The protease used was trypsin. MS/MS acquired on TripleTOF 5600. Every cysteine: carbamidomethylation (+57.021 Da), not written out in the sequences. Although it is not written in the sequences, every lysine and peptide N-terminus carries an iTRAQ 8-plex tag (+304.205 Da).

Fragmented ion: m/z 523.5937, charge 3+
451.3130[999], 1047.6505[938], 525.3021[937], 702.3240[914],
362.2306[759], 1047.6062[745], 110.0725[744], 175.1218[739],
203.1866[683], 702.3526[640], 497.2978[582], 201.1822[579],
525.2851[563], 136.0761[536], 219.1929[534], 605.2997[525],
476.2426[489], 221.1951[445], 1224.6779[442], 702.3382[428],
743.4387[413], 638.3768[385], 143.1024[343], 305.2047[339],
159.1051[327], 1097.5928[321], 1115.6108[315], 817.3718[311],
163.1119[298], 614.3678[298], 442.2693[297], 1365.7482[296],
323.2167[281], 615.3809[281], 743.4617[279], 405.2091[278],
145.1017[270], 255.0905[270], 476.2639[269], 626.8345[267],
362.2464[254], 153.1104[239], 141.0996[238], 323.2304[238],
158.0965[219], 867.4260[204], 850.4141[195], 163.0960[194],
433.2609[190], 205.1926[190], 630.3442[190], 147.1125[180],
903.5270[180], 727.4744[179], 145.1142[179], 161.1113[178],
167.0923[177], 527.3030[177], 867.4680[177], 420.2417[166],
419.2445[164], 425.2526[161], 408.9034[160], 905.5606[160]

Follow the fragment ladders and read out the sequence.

The precursor at m/z 523.5937 with charge 3+ has a neutral mass of 1567.759 Da.

y ions in order from the C-terminus, measured from water plus a proton (19.018):
y1 175.1218: +156.1040 = R
y3 405.2091: +230.0873 = a gap that may be E + T (this step gives no order)
y4 476.2426: +71.0335 = A
y5 605.2997: +129.0571 = E
y6 702.3382: +97.0385 = P
y7 817.3718: +115.0336 = D
MH+ - last y ion: 751.39 = an unread stretch

b-ion ladder, read starting at the N-terminus, from a single proton (1.007):
b1 362.2306: +361.2233 = G with the terminal +304.21
b2 525.3021: +163.0715 = Y
b3 638.3768: +113.0747 = L/I

Between the cleavages of b 638.3768 and y 817.3718, by the precursor mass: 114.03 = N

So far the sequence reads GYLNDPEA[230.0873 Da]R, with masses in place of the unread parts. L stands for leucine or isoleucine, which have the same mass.

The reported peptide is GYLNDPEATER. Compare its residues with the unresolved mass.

230.0873: TE, 230.090 by calculation
Calculated mass 1567.779 Da; observed 1567.759 Da.

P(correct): 99%
Labelled peaks: 175.12 [y1] | 405.21 [y3] | 476.24 [y4] | 605.30 [y5] | 702.34 [y6] | 817.37 [y7] | 362.23 [b1] | 525.30 [b2] | 638.38 [b3] | 867.47 [b5] | 850.41 [b5-NH3] | 497.30 [a2] | 136.08 [Imm-Y]